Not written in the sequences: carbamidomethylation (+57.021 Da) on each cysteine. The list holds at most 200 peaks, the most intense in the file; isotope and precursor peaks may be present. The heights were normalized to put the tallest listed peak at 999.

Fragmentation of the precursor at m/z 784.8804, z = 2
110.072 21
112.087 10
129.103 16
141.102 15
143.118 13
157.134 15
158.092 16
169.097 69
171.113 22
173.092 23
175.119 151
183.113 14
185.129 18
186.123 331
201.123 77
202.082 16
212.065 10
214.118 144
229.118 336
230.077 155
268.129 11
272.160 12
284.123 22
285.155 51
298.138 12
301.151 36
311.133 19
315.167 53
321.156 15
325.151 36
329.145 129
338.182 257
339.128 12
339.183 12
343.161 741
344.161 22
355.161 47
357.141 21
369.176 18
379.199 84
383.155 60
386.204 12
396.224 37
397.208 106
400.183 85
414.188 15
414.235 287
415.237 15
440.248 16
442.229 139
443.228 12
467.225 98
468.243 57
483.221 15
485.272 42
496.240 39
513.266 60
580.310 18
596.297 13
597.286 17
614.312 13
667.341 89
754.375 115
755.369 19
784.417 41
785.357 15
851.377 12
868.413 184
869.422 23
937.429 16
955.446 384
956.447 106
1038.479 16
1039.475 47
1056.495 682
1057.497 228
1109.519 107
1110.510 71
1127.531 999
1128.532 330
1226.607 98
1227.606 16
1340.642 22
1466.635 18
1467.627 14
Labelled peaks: 175.119 -> y1, 338.182 -> y2, 467.225 -> y3, 580.310 -> y4, 667.341 -> y5, 754.375 -> y6, 868.413 -> y7, 955.446 -> y8, 1056.495 -> y9, 1127.531 -> y10, 1226.607 -> y11, 1340.642 -> y12, 229.118 -> b2, 343.161 -> b3, 442.229 -> b4, 513.266 -> b5, 614.312 -> b6, 158.092 -> y1-17, 321.156 -> y2-17, 937.429 -> y8-18, 1038.479 -> y9-18, 1039.475 -> y9-17, 1109.519 -> y10-18, 325.151 -> b3-18, 496.240 -> b5-17, 597.286 -> b6-17, 201.123 -> a2, 315.167 -> a3, 414.235 -> a4, 485.272 -> a5, 143.118 -> int. VA-28, 171.113 -> int. VA, 173.092 -> int. AT, 186.123 -> int. NV-28, 202.082 -> int. SN, 214.118 -> int. NV, 230.077 -> int. DN, 272.160 -> int. VAT, 285.155 -> int. NVA, 329.145 -> int. DNV, 386.204 -> int. NVAT, 400.183 -> int. DNVA, 112.087 -> Imm-R-17, 339.183 -> y2 iso1, 344.161 -> b3 iso1, 415.237 -> a4 iso1, 443.228 -> b4 iso1, 869.422 -> y7 iso1, 956.447 -> y8 iso1, 1057.497 -> y9 iso1, 1128.532 -> y10 iso1, 1227.606 -> y11 iso1
Possible peptides:
1. LDNVATSNSSIEYR, probability 99%
Chemical formula: C65H105N19O26; Error: -1.0 ppm; Intensity explained: 88%; Cleavages seen: 12 of 13; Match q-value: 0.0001; Neutral mass: 1567.746 Da

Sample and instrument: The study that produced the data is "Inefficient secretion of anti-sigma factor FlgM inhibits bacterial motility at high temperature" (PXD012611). Taxon: Escherichia coli. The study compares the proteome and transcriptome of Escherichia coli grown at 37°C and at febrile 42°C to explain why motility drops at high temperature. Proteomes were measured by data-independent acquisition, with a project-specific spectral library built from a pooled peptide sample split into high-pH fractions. Conditions of this sample: run type: fraction series; material: cells; pool: peptides of all growth temperatures (37°C and 42°C); extract: high pH reversed-phase peptide fraction. Digested with trypsin. What were the spectra measured on? Q Exactive.